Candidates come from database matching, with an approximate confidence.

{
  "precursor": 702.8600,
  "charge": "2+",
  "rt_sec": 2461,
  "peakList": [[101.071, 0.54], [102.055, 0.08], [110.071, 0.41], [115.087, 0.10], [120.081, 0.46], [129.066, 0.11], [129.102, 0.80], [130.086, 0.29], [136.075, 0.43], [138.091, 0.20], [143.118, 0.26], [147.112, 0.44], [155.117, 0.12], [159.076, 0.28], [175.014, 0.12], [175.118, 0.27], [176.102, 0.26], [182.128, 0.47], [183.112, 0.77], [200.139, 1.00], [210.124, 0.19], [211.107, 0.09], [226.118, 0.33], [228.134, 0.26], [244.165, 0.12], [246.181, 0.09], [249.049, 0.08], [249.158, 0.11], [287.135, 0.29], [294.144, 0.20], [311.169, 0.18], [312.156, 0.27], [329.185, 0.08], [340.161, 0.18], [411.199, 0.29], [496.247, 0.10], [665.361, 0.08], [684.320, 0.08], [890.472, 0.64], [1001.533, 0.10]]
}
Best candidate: QVTGQPQNASFVK picked at isotope +1 - weak; alternatively QVTGQ[Deamidated]PQNASFVK - very weak
Deamidation and a 13C precursor both add about 1 Da.
Protein: Torsin-1A-interacting protein 1 (TOR1AIP1, Q5JTV8)
Location: 322-334
Taxon: Homo sapiens
Measured neutral mass: 1403.705 Da (M+1 peak)
What each peak is (first sequence):
- 147.112: y(1)
- 246.181: y(2)
- 665.361: y(6)
- 890.472: y(8)
- 228.134: b(2)
- 329.185: b(3)
- 129.102: y(1)-18
- 130.086: y(1)-17
- 210.124: b(2)-18
- 211.107: b(2)-17
- 311.169: b(3)-18
- 312.156: b(3)-17
- 496.247: b(5)-18
- 101.071: a(1)
- 200.139: a(2)
- 159.076: int TG
- 226.118: int QP
- 287.135: int TGQ
- 340.161: int PQN
- 411.199: int GQPQ
- 120.081: imm. F

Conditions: The sample is from Homo sapiens. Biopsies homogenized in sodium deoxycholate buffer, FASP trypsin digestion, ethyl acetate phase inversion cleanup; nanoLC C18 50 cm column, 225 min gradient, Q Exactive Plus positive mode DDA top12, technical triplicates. Sample details: material: colon mucosa biopsy (sigmoid); clinical group: ulcerative colitis (non-inflamed tissue); method: nanoLC C18, Q Exactive Plus, positive DDA, label-free. Proteolytic enzyme: trypsin. The fragments were produced by HCD.